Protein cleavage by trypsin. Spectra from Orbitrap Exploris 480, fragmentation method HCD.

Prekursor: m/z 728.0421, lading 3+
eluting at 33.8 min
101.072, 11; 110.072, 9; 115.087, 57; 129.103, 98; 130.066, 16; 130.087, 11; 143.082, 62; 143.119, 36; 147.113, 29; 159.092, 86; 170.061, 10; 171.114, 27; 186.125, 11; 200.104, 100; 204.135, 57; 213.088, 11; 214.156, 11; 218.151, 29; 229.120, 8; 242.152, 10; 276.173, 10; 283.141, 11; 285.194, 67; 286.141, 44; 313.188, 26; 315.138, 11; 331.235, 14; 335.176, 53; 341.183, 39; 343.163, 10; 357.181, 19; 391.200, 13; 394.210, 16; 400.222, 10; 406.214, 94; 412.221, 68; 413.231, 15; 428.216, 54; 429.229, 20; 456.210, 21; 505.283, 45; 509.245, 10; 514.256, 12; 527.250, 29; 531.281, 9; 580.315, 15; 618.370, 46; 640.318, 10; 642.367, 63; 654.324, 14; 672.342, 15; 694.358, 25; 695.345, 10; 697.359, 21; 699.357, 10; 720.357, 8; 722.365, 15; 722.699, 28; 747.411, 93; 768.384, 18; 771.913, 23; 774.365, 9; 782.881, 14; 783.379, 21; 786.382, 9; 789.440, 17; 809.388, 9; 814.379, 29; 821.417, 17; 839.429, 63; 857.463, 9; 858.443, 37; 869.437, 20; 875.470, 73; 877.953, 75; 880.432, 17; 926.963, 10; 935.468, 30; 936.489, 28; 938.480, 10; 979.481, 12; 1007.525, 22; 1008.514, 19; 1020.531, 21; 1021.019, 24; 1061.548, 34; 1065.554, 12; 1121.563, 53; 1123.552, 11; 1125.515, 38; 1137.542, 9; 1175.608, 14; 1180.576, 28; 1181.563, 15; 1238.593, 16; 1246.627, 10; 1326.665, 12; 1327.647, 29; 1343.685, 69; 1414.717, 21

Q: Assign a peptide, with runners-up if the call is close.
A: AAGLDPDKAPANWQELVAMGK (confidence 0.99)

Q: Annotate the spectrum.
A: 147.113 = y1 +K | 204.135 = y2 +G | 335.176 = y3 +M | 406.214 = y4 +A | 505.283 = y5 +V | 618.370 = y6 +L | 747.411 = y7 +E | 875.470 = y8 +Q | 1061.548 = y9 +W | 531.281 = y9++ | 1246.627 = y11 +AN | 1343.685 = y12 +P | 672.342 = y12++ | 1414.717 = y13 +A | 771.913 = y14++ +K | 877.953 = y16++ +PD | 935.468 = y17++ +D | 143.082 = b2 +AA | 200.104 = b3 +G | 313.188 = b4 +L | 428.216 = b5 +D | 768.384 = b8 +PDK | 839.429 = b9 +A | 936.489 = b10 +P | 1007.525 = b11 +A | 1121.563 = b12 +N | 654.324 = b13++ +W | 782.881 = b15++ +QE | 129.103 = y1-H2O | 130.087 = y1-NH3 | 186.125 = y2-H2O | 857.463 = y8-H2O | 858.443 = y8-NH3 | 429.229 = y8-H2O++ | 1326.665 = y12-NH3 | 699.357 = y13-NH3++ | 869.437 = y16-NH3++ | 926.963 = y17-NH3++ | 821.417 = b9-H2O | 774.365 = b15-NH3++ | 880.432 = b17-NH3++ | 115.087 = a2 | 285.194 = a4 | 400.222 = a5 | 722.365 = prec-NH3+++ | 143.119 = int(GL-CO) | 171.114 = int(GL) | 213.088 = int(DP) | 229.120 = int(LD) | 242.152 = int(AGL) | 283.141 = int(PAN) | 286.141 = int(GLD) | 341.183 = int(PDK) | 357.181 = int(AGLD) | 412.221 = int(PDKA) | 456.210 = int(DPDK) | 580.315 = int(PDKAPA) | 101.072 = imm(Q) | 159.092 = imm(W) | 722.699 = prec-NH3+++ 13C | 783.379 = b15++ 13C

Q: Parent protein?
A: ABC transporter, periplasmic substrate-binding protein (DVU_3162, Q725I7, Nitratidesulfovibrio vulgaris), residues 161 to 181.

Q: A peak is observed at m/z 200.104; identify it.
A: That's b3 at m/z 200.104, in other words the first 3 residues (AAG), charge 1+.

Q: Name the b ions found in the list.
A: b2, b3, b4, b5, b8, b9, b10, b11, b12, b13 and b15.